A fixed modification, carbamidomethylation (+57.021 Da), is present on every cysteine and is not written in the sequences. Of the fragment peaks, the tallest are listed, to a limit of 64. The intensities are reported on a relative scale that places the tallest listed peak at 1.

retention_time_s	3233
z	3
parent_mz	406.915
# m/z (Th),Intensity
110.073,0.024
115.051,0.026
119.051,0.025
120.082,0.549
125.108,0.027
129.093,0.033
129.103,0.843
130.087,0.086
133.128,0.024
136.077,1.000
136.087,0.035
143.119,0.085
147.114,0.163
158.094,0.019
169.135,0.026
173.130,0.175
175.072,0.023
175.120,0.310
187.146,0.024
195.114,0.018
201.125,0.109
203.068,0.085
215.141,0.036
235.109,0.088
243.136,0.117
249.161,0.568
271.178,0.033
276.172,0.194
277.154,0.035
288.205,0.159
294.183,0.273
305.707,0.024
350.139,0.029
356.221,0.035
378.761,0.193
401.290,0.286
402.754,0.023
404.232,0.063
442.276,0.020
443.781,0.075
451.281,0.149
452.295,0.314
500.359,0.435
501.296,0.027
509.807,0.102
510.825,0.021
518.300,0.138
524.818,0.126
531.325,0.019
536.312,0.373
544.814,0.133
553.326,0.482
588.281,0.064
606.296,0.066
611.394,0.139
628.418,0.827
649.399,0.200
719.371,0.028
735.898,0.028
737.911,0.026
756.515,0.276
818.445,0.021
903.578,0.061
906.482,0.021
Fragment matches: imm. F at 120.082 | y1-NH3 at 158.094 | a2 at 173.130 | internal SD-CO at 175.072 | y1 at 175.120 | b2 at 201.125 | internal SD at 203.068 | y2-NH3 at 271.178 | internal FK at 276.172 | y2 at 288.205 | internal SDF at 350.139 | y6^2+ at 378.761 | y3 at 401.290 | internal FKQ at 404.232 | y7-NH3^2+ at 443.781 | y7^2+ at 452.295 | y4 at 500.359 | y8-NH3^2+ at 501.296 | y8^2+ at 509.807 | y9-NH3^2+ at 544.814 | y9^2+ at 553.326 | y5-NH3 at 611.394 | y5 at 628.418 | b6 at 719.371 | y6 at 756.515 | b7 at 818.445 | y7 at 903.578
Candidates, best first:
- LSDFKQVLLR	99%
Modifications: none
Formula: C56H95N15O15
Theoretical neutral mass: 1217.7132 Da
Matched intensity: 51%
Cleavages seen: 9 of 9
Protein match: Cleavage and polyadenylation specificity factor subunit 2 (CPSF2, Q9P2I0)
Location: 721-730
Protein's organism: Homo sapiens

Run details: Sample organism: Homo sapiens. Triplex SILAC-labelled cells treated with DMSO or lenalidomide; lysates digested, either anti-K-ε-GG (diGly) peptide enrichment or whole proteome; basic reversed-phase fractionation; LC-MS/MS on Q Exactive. Experimental condition: extract: whole proteome; method: triplex SILAC (light/medium/heavy), basic reversed-phase fractionation, Q Exactive; silac mix: light DMSO, medium lenalidomide 1 uM, heavy lenalidomide 10 uM; fraction: 19. The sample was digested using trypsin. MS/MS fragmentation: HCD.